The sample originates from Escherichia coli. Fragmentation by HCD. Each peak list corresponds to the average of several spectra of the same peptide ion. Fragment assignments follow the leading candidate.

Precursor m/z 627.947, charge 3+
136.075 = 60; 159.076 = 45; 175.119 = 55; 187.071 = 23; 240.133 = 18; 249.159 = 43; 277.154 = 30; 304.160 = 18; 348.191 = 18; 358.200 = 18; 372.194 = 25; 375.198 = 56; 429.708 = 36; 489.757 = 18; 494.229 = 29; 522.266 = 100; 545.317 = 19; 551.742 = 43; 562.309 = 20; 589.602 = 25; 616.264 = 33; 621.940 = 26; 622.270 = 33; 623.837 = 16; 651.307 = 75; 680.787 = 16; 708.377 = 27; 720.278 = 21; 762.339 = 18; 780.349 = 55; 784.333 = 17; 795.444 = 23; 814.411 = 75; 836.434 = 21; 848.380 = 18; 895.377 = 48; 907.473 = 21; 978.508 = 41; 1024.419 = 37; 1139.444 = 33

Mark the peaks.
136.075 immonium Y, 159.076 a2, 175.119 y1, 187.071 b2, 304.160 y2, 372.194 b6++, 375.198 y3, 429.708 b7++, 494.229 b8++, 522.266 y4, 551.742 b9++, 562.309 b5-H2O, 589.602 y14+++, 616.264 b10++, 621.940 p-H2O+++, 622.270 p-NH3+++, 651.307 y5, 680.787 b11++, 762.339 y6-H2O, 780.349 y6, 784.333 y12++, 848.380 y13++, 895.377 y7, 1024.419 y8, 1139.444 y9

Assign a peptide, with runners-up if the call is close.
DAKKHYDEDEEFAER - near certain, 99%